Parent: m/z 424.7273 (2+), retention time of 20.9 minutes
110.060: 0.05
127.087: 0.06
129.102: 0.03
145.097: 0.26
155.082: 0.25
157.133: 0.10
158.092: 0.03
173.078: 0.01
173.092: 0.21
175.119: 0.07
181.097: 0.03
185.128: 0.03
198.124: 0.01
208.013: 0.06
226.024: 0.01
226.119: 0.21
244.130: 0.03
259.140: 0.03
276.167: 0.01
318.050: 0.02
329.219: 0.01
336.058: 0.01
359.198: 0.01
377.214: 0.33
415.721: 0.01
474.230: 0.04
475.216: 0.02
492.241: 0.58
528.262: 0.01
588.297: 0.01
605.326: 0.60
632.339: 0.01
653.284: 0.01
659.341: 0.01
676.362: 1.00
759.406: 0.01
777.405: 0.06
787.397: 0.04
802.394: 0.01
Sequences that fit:
* ATALDTTR [99%]
Theoretical neutral mass: 847.4399 Da
Error: +0.1 ppm
Cleavages seen: 7 of 7
Protein: HAUS augmin-like complex subunit 8 (HAUS8, Q9BT25)
Observed mass: 847.440 Da
Residues whose order the peaks leave open: none
Peak labels:
110.060: 0.05 <?>
127.087: 0.06 <?>
129.102: 0.03 <?>
145.097: 0.26 <a2>
155.082: 0.25 <b2-18>
157.133: 0.10 <internal AL-28>
158.092: 0.03 <y1-17>
173.078: 0.01 <?>
173.092: 0.21 <b2>
175.119: 0.07 <y1>
181.097: 0.03 <?>
185.128: 0.03 <internal AL>
198.124: 0.01 <?>
208.013: 0.06 <?>
226.024: 0.01 <?>
226.119: 0.21 <b3-18>
244.130: 0.03 <b3>
259.140: 0.03 <y2-17>
276.167: 0.01 <y2>
318.050: 0.02 <?>
329.219: 0.01 <?>
336.058: 0.01 <?>
359.198: 0.01 <?>
377.214: 0.33 <y3>
415.721: 0.01 <precursor-18^2>
474.230: 0.04 <y4-18>
475.216: 0.02 <y4-17>
492.241: 0.58 <y4>
528.262: 0.01 <?>
588.297: 0.01 <y5-17>
605.326: 0.60 <y5>
632.339: 0.01 <?>
653.284: 0.01 <?>
659.341: 0.01 <y6-17>
676.362: 1.00 <y6>
759.406: 0.01 <y7-18>
777.405: 0.06 <y7>
787.397: 0.04 <?>
802.394: 0.01 <?>

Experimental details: Source species: Homo sapiens. Fragmentation used: HCD.